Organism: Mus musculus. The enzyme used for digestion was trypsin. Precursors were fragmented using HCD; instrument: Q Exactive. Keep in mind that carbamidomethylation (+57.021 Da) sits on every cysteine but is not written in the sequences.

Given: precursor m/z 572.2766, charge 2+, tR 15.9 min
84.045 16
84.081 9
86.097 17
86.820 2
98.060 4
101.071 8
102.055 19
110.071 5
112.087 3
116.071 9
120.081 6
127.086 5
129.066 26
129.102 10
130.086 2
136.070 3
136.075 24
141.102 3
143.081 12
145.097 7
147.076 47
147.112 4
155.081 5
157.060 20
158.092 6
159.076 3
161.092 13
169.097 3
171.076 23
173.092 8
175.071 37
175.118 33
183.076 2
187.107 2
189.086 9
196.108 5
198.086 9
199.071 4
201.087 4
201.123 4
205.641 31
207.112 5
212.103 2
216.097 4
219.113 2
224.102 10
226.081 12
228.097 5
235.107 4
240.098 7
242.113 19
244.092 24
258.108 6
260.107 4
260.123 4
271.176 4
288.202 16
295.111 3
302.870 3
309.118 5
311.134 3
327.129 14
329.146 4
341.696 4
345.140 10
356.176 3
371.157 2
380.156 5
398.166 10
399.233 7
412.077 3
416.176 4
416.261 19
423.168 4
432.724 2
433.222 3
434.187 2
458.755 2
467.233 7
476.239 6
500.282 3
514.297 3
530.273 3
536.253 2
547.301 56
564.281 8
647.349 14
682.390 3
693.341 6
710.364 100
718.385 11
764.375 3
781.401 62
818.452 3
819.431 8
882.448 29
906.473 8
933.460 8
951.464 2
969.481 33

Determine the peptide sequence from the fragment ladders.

A precursor at m/z 572.2766 with charge 2+ means a neutral mass of 1142.539 Da.

y-ion ladder, read starting at the C-terminus, from H2O plus a proton (19.018):
y1 175.118: +156.100 = R
y2 288.202: +113.084 = L/I
y3 416.261: +128.059 = Q
y4 547.301: +131.040 = M
y5 710.364: +163.063 = Y
y6 781.401: +71.037 = A
y7 882.448: +101.047 = T
y8 969.481: +87.033 = S
The last y ion falls 174.06 short of MH+, which corresponds to possibly S + S

Take a proton (1.007) as the start and read the b series from the N-terminus:
b2 175.071: +174.064 = possibly S + S
b(n) 434.187: +259.116 = a mass that would fit C(+57.02) + V, or K + M, or M + Q

What the steps support is <174.064>STAYMQLR; they leave the rest open. L = Leu or Ile.

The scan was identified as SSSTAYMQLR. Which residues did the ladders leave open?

SS weighs 174.064, for the gap of 174.064.
The peptide's calculated mass is 1142.539 Da.

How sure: confident
Fragment ions: [(710.36, "y5+"), (781.40, "y6+"), (547.30, "y4+"), (147.08, "a2+"), (175.07, "b2+"), (969.48, "y8+"), (175.12, "y1+"), (882.45, "y7+"), (136.08, "imm(Y)"), (244.09, "b3-H2O+"), (171.08, "int ST-H2O"), (157.06, "b2-H2O+"), (242.11, "int STA-H2O"), (416.26, "y3+"), (86.10, "imm(L/I)"), (288.20, "y2+"), (84.05, "imm(Q-NH3)"), (161.09, "int ST-CO"), (345.14, "b4-H2O+"), (189.09, "int ST"), (173.09, "int TA"), (101.07, "imm(Q)"), (145.10, "int TA-CO"), (399.23, "y3-NH3+"), (476.24, "y8-H2O++"), (158.09, "y1-NH3+"), (693.34, "y5-NH3+"), (207.11, "int AY-CO"), (155.08, "int TA-H2O"), (260.11, "int MQ"), (235.11, "int AY"), (271.18, "y2-NH3+"), (416.18, "b5-H2O+"), (260.12, "int STA"), (423.17, "int YMQ"), (764.38, "y6-NH3+"), (295.11, "int YM"), (112.09, "imm(R-NH3)"), (530.27, "y4-NH3+"), (432.72, "y7-H2O++"), (434.19, "b5+"), (951.46, "y8-H2O+"), (536.25, "int YMQL")]